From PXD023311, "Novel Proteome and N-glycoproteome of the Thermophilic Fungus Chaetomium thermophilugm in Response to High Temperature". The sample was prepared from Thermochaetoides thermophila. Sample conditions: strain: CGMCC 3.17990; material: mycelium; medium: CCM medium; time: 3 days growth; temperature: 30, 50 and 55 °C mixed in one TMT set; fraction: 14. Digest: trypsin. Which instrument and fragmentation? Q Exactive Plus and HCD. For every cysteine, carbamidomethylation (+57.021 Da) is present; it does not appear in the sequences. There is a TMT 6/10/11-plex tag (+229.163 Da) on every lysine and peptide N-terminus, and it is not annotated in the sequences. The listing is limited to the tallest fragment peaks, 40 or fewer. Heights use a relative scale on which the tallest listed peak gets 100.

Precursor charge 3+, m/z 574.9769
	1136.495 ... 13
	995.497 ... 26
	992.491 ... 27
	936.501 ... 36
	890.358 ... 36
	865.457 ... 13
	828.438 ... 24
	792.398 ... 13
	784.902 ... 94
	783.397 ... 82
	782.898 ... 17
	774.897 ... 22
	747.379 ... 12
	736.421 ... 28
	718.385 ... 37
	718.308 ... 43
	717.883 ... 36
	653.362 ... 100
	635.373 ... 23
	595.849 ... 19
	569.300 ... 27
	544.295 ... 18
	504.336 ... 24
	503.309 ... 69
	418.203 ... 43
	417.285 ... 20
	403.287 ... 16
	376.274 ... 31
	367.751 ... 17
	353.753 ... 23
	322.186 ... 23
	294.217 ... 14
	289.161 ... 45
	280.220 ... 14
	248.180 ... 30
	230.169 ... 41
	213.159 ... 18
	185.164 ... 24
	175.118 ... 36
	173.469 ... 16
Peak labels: y1 175.118, whole tag 230.169, y2 289.161, b1²⁺ 294.217, b2²⁺ 367.751, b3²⁺ 417.285, y3 418.203, b5²⁺ 503.309, p-NH3³⁺ 569.300, b7²⁺ 595.849, b8²⁺ 653.362, b9²⁺ 717.883, y6 718.308, b9²⁺ iso1 718.385, b10²⁺ 774.897, y8 890.358, y10 1136.495
Potential peptides:
- KFVGDANDENR 99%
Cleavages seen: 8 of 10; Protein: DNA/RNA-binding protein Alba-like domain-containing protein (CTHT_0045920, G0S9H6); Protein positions: 20-30; Organism: Chaetomium thermophilum; Stretches of unproven order: G4-D5, A6-N7